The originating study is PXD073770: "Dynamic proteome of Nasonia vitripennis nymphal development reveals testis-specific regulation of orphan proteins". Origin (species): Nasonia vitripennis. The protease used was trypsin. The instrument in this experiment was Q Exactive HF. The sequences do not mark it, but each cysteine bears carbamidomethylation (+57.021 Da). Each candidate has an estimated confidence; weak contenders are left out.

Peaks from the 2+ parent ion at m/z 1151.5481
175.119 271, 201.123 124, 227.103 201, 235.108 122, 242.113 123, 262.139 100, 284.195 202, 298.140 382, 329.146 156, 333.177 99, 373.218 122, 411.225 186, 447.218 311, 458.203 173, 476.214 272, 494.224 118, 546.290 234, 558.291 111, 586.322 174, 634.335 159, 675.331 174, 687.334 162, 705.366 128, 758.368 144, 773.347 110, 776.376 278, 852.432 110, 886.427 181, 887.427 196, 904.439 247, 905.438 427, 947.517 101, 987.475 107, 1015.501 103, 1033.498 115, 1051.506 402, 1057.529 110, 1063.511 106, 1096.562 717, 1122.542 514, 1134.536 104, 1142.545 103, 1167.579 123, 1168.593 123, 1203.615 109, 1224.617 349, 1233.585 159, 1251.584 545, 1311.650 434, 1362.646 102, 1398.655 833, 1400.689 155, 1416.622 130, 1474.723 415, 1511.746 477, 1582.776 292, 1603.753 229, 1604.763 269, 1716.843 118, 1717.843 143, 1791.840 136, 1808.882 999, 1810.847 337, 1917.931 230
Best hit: FSTGTPEALFEAFQTEVNADK, 99%
Molecular formula: C103H152N24O36; Calculated monoisotopic mass: 2301.0801 Da; Precursor mass error: +0.7 ppm; Intensity explained: 55%; Bond coverage: 15 of 20; Source protein: Aminopeptidase N (A0A7M7QIJ2); Position in protein: 1331-1351
Fragment assignments: {"227.103": "PE internal", "235.108": "b2", "262.139": "y2", "298.140": "PEA internal", "333.177": "y3", "411.225": "PEAL internal", "447.218": "y4", "476.214": "b5-H2O", "494.224": "b5", "546.290": "y5", "558.291": "PEALF internal", "675.331": "y6", "687.334": "PEALFE internal", "758.368": "y7-H2O", "773.347": "b8-H2O", "776.376": "y7", "886.427": "b9-H2O", "887.427": "b9-H2O iso1", "904.439": "b9", "1033.498": "b10-H2O", "1051.506": "b10", "1122.542": "y10", "1142.545": "parent-H2O^2", "1233.585": "b12-H2O", "1251.584": "b12", "1398.655": "b13", "1511.746": "y13", "1582.776": "y14", "1791.840": "y16-NH3", "1808.882": "y16"}